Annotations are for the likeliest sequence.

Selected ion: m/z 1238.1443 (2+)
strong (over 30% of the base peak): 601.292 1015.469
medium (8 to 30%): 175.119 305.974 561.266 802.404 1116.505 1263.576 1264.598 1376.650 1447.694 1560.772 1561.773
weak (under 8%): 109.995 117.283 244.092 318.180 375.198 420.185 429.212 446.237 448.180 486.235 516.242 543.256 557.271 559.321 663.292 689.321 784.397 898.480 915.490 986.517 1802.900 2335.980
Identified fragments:
mz,ion
175.119,y1
375.198,y3
601.292,y5
1015.469,y9
1116.505,y10
1263.576,y11
1376.650,y12
1447.694,y13
1560.772,y14
561.266,b5
802.404,b8
915.490,b9
486.235,y4-H2O
543.256,b5-H2O
784.397,b8-H2O
898.480,b9-NH3
244.092,internal-DQ
318.180,internal-GFL
446.237,internal-QGFL
448.180,internal-DQGF
1561.773,y14 isotope
Ranked matches:
#1 IDQGFLGAIIALFTPTTDPEAER	99%
Molecular formula: C112H175N27O36
Calculated mass: 2474.2693 Da
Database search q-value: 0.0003
Protein match: Intermembrane lipid transfer protein VPS13C (VPS13C, Q709C8)
Protein positions: 3272-3294
Stretches of unproven order: I1-F5, L6-A8, P15-D18, P19-E20, A21-E22

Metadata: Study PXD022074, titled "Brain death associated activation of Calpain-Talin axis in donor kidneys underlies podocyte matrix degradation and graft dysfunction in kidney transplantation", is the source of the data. The sample was sourced from Homo sapiens. Conditions of this sample: run type: fraction series; material: kidney cortex biopsy, pooled; fraction: gel slice 03. The peptides result from digestion with trypsin. Spectrometer: Q Exactive HF.